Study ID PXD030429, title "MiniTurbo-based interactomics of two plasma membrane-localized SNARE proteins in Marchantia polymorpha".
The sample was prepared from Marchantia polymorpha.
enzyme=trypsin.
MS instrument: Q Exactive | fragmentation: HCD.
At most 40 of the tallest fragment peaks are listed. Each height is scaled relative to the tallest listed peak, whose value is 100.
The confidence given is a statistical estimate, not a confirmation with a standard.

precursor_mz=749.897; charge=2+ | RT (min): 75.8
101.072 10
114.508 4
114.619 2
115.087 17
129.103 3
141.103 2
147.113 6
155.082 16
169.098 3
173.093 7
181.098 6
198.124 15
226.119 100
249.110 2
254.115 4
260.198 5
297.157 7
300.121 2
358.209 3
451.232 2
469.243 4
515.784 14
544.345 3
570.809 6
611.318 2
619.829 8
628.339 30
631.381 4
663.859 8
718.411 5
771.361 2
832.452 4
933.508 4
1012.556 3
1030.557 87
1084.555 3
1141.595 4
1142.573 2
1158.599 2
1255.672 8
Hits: {"ATAPQPTNSSGGGILK": 0.99}
PTMs: none
Explained intensity: 84%
Backbone bonds with an ion: 10 of 15
Stretches of unproven order: A1-T2, P4-Q5, G11-I14
Matched peaks:
b3-H2O	226.119
y11	1030.557
y13^2	628.339
b2-H2O	155.082
y11^2	515.784
Imm-Q	101.072
y13	1255.672
y13-NH3^2	619.829
y14^2	663.859
APQ internal	297.157
b2	173.093
y1	147.113
y12-H2O^2	570.809
y2	260.198
y8	718.411
y9	832.452
y10	933.508
b5	469.243
y7	631.381
y12-NH3	1141.595
y1-H2O	129.103
y11-H2O	1012.556
AP internal	169.098
y6	544.345
b5-H2O	451.232
AP-CO internal	141.103